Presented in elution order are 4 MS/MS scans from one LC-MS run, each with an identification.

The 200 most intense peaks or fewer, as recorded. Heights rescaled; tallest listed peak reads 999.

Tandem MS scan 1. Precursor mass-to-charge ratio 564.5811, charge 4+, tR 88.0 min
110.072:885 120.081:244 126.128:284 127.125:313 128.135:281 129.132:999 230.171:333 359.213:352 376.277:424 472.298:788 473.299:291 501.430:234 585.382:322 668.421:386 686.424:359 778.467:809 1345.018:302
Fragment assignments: [(129.132, "reporter ion"), (110.072, "H immonium"), (778.467, "y5"), (472.298, "b2"), (376.277, "y1"), (668.421, "b4-H2O"), (686.424, "b4"), (359.213, "b1"), (230.171, "cleaved tag"), (585.382, "b3"), (127.125, "reporter ion"), (473.299, "b2 13C"), (126.128, "reporter ion"), (128.135, "reporter ion"), (120.081, "F immonium")]
Proposed peptides:
* (tmt)-EILTVLQSVHQPTGFK(tmt) - strong
Protein match: Translin (tsn, Q4V9N1)
Protein's organism: Danio rerio

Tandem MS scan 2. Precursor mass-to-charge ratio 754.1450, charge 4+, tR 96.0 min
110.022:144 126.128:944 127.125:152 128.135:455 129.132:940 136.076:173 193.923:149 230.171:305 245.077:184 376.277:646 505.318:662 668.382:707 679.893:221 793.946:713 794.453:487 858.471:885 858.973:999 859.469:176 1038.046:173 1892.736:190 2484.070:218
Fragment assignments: [(858.973, "b11++ 13C"), (126.128, "reporter ion"), (129.132, "reporter ion"), (858.471, "b11++"), (793.946, "b10++"), (668.382, "y3"), (505.318, "y2"), (376.277, "y1"), (794.453, "b10++ 13C"), (128.135, "reporter ion"), (230.171, "cleaved tag"), (679.893, "b8++"), (245.077, "DE internal"), (859.469, "b11++ 13C2"), (1038.046, "b14++"), (136.076, "Y immonium"), (127.125, "reporter ion")]
Proposed peptides:
* (tmt)-MTIEK(tmt)PAELDELMDEAAYEK(tmt) - strong
Protein match: Glycine cleavage system H protein (gcshb, Q6DGX4)
Protein's organism: Danio rerio

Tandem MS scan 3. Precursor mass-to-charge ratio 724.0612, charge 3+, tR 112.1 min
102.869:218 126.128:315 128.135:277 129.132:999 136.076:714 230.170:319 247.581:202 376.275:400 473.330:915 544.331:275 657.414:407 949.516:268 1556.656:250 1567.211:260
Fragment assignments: [(129.132, "reporter ion"), (473.330, "y2"), (136.076, "Y immonium"), (657.414, "b4"), (376.275, "y1"), (230.170, "cleaved tag"), (126.128, "reporter ion"), (128.135, "reporter ion"), (544.331, "b3"), (949.516, "b6")]
Proposed peptides:
* (tmt)-TNVLYELAQYASDPK(tmt) - strong
Protein match: P450 (Cytochrome) oxidoreductase b isoform X1 (porb, A0AC58HA80)
Protein's organism: Danio rerio

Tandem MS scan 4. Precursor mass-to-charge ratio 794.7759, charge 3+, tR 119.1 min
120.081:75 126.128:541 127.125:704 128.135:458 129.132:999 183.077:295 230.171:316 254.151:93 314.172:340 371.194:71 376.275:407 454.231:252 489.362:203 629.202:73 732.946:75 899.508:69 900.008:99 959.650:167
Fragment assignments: [(129.132, "reporter ion"), (127.125, "reporter ion"), (126.128, "reporter ion"), (128.135, "reporter ion"), (376.275, "y1"), (314.172, "b3"), (230.171, "cleaved tag"), (183.077, "b2-H2O"), (454.231, "b5-H2O"), (489.362, "y2"), (959.650, "y6"), (900.008, "y13++ 13C"), (120.081, "F immonium"), (732.946, "y10++"), (371.194, "b4"), (899.508, "y13++")]
Proposed peptides:
* (ac)-SALGTLAFDEYGRPFIIIK(tmt) - strong
Protein match: T-complex protein 1 subunit epsilon (cct5, Q6NVI6)
Protein's organism: Danio rerio

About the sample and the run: The sample was prepared from Danio rerio. Conditions of this sample: material: testis; time: 21 days exposure. Enzyme used for proteolysis: trypsin. Instrument of acquisition: Q Exactive.